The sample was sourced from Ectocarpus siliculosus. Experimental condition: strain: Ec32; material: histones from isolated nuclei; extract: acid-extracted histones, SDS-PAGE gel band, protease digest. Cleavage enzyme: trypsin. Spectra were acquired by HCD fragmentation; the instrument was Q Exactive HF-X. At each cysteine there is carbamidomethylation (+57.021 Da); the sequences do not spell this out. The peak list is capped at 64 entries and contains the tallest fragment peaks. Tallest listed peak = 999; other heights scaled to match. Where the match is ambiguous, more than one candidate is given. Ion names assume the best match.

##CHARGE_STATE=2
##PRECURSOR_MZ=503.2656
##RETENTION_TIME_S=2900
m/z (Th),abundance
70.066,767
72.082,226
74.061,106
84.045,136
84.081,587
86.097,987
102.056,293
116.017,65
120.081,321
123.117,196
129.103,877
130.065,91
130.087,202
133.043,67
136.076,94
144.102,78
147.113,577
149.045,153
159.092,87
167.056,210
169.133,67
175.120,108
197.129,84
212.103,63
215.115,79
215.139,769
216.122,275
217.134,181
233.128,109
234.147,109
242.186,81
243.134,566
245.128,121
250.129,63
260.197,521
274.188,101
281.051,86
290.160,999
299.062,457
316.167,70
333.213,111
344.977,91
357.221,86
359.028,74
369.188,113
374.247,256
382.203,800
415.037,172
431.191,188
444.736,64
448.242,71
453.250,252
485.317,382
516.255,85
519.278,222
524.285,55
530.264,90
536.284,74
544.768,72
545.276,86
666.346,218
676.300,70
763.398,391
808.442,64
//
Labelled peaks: 147.113: y1, 234.147: y2, 333.213: y3, 448.242: y4, 519.278: y5, 666.346: y6, 763.398: y7, 382.203: y7++, 243.134: b2, 129.103: y1-H2O, 130.087: y1-NH3, 215.139: a2, 217.134: int. PF-CO, 245.128: int. PF, 316.167: int. PFA, 431.191: int. PFAD, 530.264: int. PFADV, 70.066: imm. P, 72.082: imm. V, 84.045: imm. E-H2O, 84.081: imm. K-NH3, 86.097: imm. L/I, 102.056: imm. E, 120.081: imm. F
Top candidate: LEPFADVSK
Est. probability: 99%
Elemental formula: C46H72N10O15
Cleavages seen: 7 of 8
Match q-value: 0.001
From protein: Photosystem II oxygen evolution complex protein PsbP (Esi_0254_0023, D8LJF7)
Taxon: Ectocarpus siliculosus
Measured neutral mass: 1004.517 Da
Order not fixed by the main ion series: L1-E2